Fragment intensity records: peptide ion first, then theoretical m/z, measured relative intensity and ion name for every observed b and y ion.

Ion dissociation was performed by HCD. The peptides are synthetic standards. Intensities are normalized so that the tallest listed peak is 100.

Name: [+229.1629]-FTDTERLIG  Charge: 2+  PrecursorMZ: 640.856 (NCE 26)
189.123;3.0(y2) 377.239;14.0(b1) 458.309;17.0(y4) 478.286;5.0(b2) 490.256;46.0(b6(2+)) 546.798;17.0(b7(2+)) 593.313;96.0(b3) 603.340;57.0(b8(2+))
688.399;100.0(y6) 694.361;9.0(b4) 803.426;6.0(y7) 823.404;19.0(b5) 904.473;21.0(y8)

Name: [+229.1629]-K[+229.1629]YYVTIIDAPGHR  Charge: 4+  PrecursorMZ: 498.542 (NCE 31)
175.119;6.0(y1) 233.630;35.0(y4(2+)) 269.148;9.0(y5(2+)) 312.178;2.0(y2) 326.662;2.0(y6(2+)) 369.199;14.0(y3) 375.749;3.0(b2(2+)) 383.204;3.0(y7(2+))
457.281;13.0(b3(2+)) 466.252;59.0(y4) 506.815;25.0(b4(2+)) 537.289;22.0(y5) 557.339;100.0(b5(2+)) 613.881;72.0(b6(2+)) 652.316;37.0(y6) 670.423;7.0(b7(2+))
727.937;48.0(b8(2+)) 763.455;4.0(b9(2+)) 765.400;8.0(y7)

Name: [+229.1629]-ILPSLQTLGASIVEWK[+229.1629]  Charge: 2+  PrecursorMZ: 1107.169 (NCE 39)
343.254;100.0(b1) 376.276;30.0(y1) 456.338;71.0(b2) 553.391;3.0(b3) 562.355;41.0(y2) 640.423;14.0(b4) 691.398;27.0(y3) 753.507;11.0(b5)
790.466;19.0(y4) 881.566;13.0(b6) 903.550;8.0(y5) 982.613;10.0(b7) 990.582;13.0(y6) 1061.619;6.0(y7) 1095.698;5.0(b8) 1118.641;20.0(y8)
1152.719;6.0(b9) 1223.756;5.0(b10) 1231.725;8.0(y9) 1310.788;6.0(b11) 1332.772;8.0(y10) 1423.872;2.0(b12) 1460.831;3.0(y11) 1522.941;2.0(b13)
1573.915;1.0(y12) 1651.983;2.0(b14) 1660.947;2.0(y13) 1758.000;8.0(y14) 1871.084;1.0(y15)

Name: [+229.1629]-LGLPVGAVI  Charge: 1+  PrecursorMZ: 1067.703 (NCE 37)
231.170;2.0(y2) 343.254;25.0(b1) 400.276;100.0(b2) 513.360;84.0(b3) 555.350;5.0(y6) 610.413;9.0(b4) 709.481;10.0(b5) 766.502;13.0(b6)
837.540;10.0(b7) 936.608;2.0(b8)

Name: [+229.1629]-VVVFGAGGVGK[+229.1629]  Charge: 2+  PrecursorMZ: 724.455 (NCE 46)
329.239;100.0(b1) 376.276;12.0(y1) 428.307;71.0(b2) 433.297;25.0(y2) 527.375;27.0(b3) 532.366;4.0(y3) 589.387;6.0(y4) 646.409;10.0(y5)
674.444;7.0(b4) 717.446;4.0(y6) 731.465;7.0(b5) 774.467;8.0(y7) 802.502;3.0(b6) 859.524;3.0(b7) 916.545;3.0(b8) 921.536;6.0(y8)
1020.604;2.0(y9)

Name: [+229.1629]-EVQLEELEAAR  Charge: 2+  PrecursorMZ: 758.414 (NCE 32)
175.119;82.0(y1) 246.156;9.0(y2) 317.193;75.0(y3) 359.213;100.0(b1) 446.236;9.0(y4) 458.281;54.0(b2) 559.320;50.0(y5) 586.340;62.0(b3)
688.362;37.0(y6) 699.424;41.0(b4) 817.405;25.0(y7) 828.466;48.0(b5) 930.489;29.0(y8) 957.509;68.0(b6) 1058.548;32.0(y9) 1070.593;22.0(b7)
1157.616;48.0(y10) 1199.636;35.0(b8) 1270.673;16.0(b9) 1341.710;14.0(b10)

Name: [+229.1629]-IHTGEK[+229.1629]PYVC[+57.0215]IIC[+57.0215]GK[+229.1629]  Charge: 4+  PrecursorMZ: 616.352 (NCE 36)
240.660;2.0(b2(2+)) 291.184;3.0(b3(2+)) 297.168;8.0(y3(2+)) 319.695;2.0(b4(2+)) 343.254;8.0(b1) 353.710;3.0(y4(2+)) 375.566;16.0(b6(3+)) 376.276;17.0(y1)
384.216;4.0(b5(2+)) 407.917;10.0(b7(3+)) 433.297;48.0(y2) 462.271;24.0(b8(3+)) 480.313;7.0(b2) 495.294;23.0(b9(3+)) 548.638;16.0(b10(3+)) 562.845;46.0(b6(2+))
581.361;4.0(b3) 593.328;100.0(y3) 611.371;4.0(b7(2+)) 692.903;18.0(b8(2+)) 706.412;33.0(y4) 742.437;32.0(b9(2+)) 767.425;5.0(b5) 819.496;6.0(y5)
822.453;45.0(b10(2+)) 878.995;12.0(b11(2+)) 935.537;3.0(b12(2+)) 979.527;3.0(y6) 1124.683;2.0(b6)

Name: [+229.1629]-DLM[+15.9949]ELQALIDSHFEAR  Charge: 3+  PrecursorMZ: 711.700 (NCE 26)
175.119;6.2(y1) 246.156;37.5(y2) 330.167;6.2(y5(2+)) 373.683;18.8(y6(2+)) 375.199;6.2(y3) 431.196;12.5(y7(2+)) 487.738;31.3(y8(2+)) 522.267;18.8(y4)
544.280;25.0(y9(2+)) 579.799;25.0(y10(2+)) 605.317;12.5(b3) 643.828;12.5(y11(2+)) 659.326;18.8(y5) 700.370;6.2(y12(2+)) 734.359;75.0(b4) 746.358;31.3(y6)
806.416;6.2(b12(2+)) 847.443;37.5(b5) 861.385;100.0(y7) 879.950;6.2(b13(2+)) 944.472;37.5(b14(2+)) 974.469;87.5(y8) 979.990;6.2(b15(2+)) 1046.539;37.5(b7)
1087.553;37.5(y9) 1158.590;37.5(y10) 1159.623;43.8(b8) 1286.649;12.5(y11)

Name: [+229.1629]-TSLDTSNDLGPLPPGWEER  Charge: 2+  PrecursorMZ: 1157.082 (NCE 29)
175.119;25.0(y1) 304.162;12.5(y2) 331.218;25.0(b1) 418.250;12.5(b2) 531.334;12.5(b3) 646.361;75.0(b4) 773.358;12.5(y6) 870.410;100.0(y7)
1063.510;75.0(b8) 1080.547;25.0(y9) 1137.569;37.5(y10) 1176.595;25.0(b9) 1233.616;25.0(b10) 1250.653;75.0(y11) 1443.753;62.5(b12) 1667.802;25.0(y15)

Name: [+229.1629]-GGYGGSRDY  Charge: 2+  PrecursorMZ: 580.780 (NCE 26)
182.081;10.0(y1) 287.192;5.0(b1) 297.108;13.0(y2) 344.213;3.0(b2) 432.730;38.0(b7(2+)) 490.243;100.0(b8(2+)) 507.276;15.0(b3) 564.298;11.0(b4)
621.319;14.0(b5) 654.284;5.0(y6) 708.351;13.0(b6) 817.348;3.0(y7) 874.369;6.0(y8)

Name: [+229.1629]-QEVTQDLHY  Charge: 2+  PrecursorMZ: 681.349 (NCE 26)
319.140;48.0(y2) 358.229;3.0(b1) 432.224;21.0(y3) 487.271;7.0(b2) 547.251;3.0(y4) 586.340;16.0(b3) 590.812;62.0(b8(2+)) 687.387;11.0(b4)
776.357;2.0(y6) 815.446;6.0(b5) 875.426;2.0(y7) 930.473;100.0(b6) 1004.468;1.0(y8) 1043.557;96.0(b7)

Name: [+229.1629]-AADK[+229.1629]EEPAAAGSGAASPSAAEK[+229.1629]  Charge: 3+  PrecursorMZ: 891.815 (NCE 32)
301.207;5.0(b1) 372.244;4.0(b2) 376.276;21.0(y1) 416.242;31.0(y6(2+)) 422.768;3.0(b4(2+)) 459.758;7.0(y7(2+)) 487.271;27.0(b3) 505.318;15.0(y2)
551.811;51.0(b6(2+)) 559.306;2.0(y10(2+)) 576.355;20.0(y3) 600.337;8.0(b7(2+)) 631.333;2.0(y12(2+)) 635.856;32.0(b8(2+)) 647.393;13.0(y4) 666.852;2.0(y13(2+))
671.374;48.0(b9(2+)) 706.893;50.0(b10(2+)) 734.425;12.0(y5) 735.404;30.0(b11(2+)) 778.920;27.0(b12(2+)) 786.415;6.0(y16(2+)) 807.430;40.0(b13(2+)) 831.477;100.0(y6)
842.949;79.0(b14(2+)) 878.468;74.0(b15(2+)) 918.509;44.0(y7) 921.984;71.0(b16(2+)) 973.572;3.0(b5) 989.547;25.0(y8) 1014.026;3.0(b18(2+)) 1049.544;4.0(b19(2+))
1060.584;7.0(y9) 1085.063;4.0(b20(2+)) 1094.087;13.0(y19(2+)) 1102.615;13.0(b6) 1117.605;12.0(y10) 1149.584;2.0(b21(2+)) 1187.119;3.0(y21(2+)) 1204.637;5.0(y11)
1261.659;11.0(y12) 1270.704;3.0(b8) 1332.696;5.0(y13) 1341.741;3.0(b9) 1403.733;2.0(y14) 1412.779;3.0(b10) 1571.823;2.0(y16)

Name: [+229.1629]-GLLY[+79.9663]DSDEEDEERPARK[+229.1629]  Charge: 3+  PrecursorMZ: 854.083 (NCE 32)
287.192;10.0(b1) 376.276;58.0(y1) 400.276;18.0(b2) 428.788;33.0(y5(2+)) 493.309;37.0(y6(2+)) 513.360;9.0(b3) 557.830;74.0(y7(2+)) 615.344;29.0(y8(2+))
679.865;17.0(y9(2+)) 700.467;13.0(y4) 744.386;78.0(y10(2+)) 756.389;6.0(b4) 801.900;4.0(y11(2+)) 845.416;100.0(y12(2+)) 871.416;42.0(b5) 902.929;7.0(y13(2+))
930.891;7.0(b13(2+)) 1073.475;28.0(b7) 1080.986;4.0(y15(2+)) 1092.986;12.0(b16(2+)) 1137.528;5.0(y16(2+)) 1446.588;14.0(b10) 1575.630;5.0(b11)